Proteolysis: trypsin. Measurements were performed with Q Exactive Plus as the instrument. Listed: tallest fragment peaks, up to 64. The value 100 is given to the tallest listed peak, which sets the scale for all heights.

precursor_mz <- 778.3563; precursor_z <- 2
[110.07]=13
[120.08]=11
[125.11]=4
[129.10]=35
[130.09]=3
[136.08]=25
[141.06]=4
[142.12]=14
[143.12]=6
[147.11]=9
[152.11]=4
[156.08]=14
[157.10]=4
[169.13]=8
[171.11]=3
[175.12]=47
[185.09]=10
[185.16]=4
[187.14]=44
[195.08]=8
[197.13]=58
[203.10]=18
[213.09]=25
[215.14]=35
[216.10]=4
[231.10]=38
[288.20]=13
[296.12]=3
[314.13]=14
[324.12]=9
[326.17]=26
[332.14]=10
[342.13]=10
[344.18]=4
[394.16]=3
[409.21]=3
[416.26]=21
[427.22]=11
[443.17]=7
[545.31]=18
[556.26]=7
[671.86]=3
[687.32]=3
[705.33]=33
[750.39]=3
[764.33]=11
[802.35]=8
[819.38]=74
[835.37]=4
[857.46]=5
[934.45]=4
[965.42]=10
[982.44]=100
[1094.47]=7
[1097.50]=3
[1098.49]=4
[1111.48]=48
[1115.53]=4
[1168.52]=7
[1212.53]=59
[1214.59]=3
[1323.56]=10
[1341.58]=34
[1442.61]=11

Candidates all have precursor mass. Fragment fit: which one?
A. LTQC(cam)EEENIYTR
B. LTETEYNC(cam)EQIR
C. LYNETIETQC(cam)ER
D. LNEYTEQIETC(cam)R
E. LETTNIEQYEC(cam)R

Final answer: B, LTETEYNC(cam)EQIR. Per candidate, the matched b and y ions number 4 for A, 13 for B, 2 for C, 2 for D and 5 for E.

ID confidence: near certain, 99%
Assigned peaks: immonium Y (136.08) | y1 (175.12) | a2 (187.14) | b2-H2O (197.13) | TE-CO internal (203.10) | TE-H2O internal (213.09) | b2 (215.14) | TE internal (231.10) | y2 (288.20) | TET-H2O internal (314.13) | b3-H2O (326.17) | TET internal (332.14) | b3 (344.18) | TEY internal (394.16) | y3 (416.26) | b4-H2O (427.22) | y4 (545.31) | b5-H2O (556.26) | y5-H2O (687.32) | y5 (705.33) | y6-NH3 (802.35) | y6 (819.38) | y7 (982.44) | y8 (1111.48) | y9 (1212.53) | y10-H2O (1323.56) | y10 (1341.58) | y11 (1442.61)